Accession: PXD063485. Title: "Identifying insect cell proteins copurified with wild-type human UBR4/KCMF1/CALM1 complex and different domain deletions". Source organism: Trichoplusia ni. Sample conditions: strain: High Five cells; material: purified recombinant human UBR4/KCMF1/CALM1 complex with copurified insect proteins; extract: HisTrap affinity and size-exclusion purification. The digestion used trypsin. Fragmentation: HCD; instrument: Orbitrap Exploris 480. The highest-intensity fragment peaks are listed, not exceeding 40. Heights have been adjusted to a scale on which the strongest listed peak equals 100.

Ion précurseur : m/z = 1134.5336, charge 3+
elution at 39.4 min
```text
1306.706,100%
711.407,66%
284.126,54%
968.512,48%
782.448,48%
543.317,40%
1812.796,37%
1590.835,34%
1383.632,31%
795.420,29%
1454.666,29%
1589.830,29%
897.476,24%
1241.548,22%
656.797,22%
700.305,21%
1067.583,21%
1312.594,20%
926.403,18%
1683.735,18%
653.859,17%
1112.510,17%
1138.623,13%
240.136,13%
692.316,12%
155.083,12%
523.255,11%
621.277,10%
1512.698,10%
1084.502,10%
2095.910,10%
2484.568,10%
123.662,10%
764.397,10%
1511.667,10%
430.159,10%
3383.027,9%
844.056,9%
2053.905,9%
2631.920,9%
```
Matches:
#1 N(deam)GGGGERAPESVEAAAGGDEPGEPAAVADAPAPAEVK [strong, 85%]
Mods: deamidation on N1; Chemical formula: C141H221N41O57; Calculated monoisotopic mass: 3400.5655 Da; Error: +4.0 ppm; Intensity explained: 89%; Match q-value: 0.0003; Protein match: Protein PRRC2C-like (LOC113493000, A0A7E5VE28); Position in protein: 2060-2096; Species: Trichoplusia ni; Precursor neutral mass: 3400.579 Da
Identified fragments: {"PG internal": 155.083, "PAA internal": 240.136, "EPG internal": 284.126, "PGEPAA internal": 523.255, "y5": 543.317, "b13(2+)": 621.277, "y14(2+)": 653.859, "b14(2+)": 656.797, "b15(2+)": 692.316, "b8": 700.305, "y7": 711.407, "y8": 782.448, "y17(2+)": 795.420, "y9": 897.476, "b10": 926.403, "y10": 968.512, "y11": 1067.583, "b12": 1112.510, "y12": 1138.623, "b13": 1241.548, "y14": 1306.706, "b14": 1312.594, "b15": 1383.632, "b16": 1454.666, "y17": 1589.830, "y17 iso1": 1590.835, "b19": 1683.735, "b20": 1812.796, "b23": 2095.910}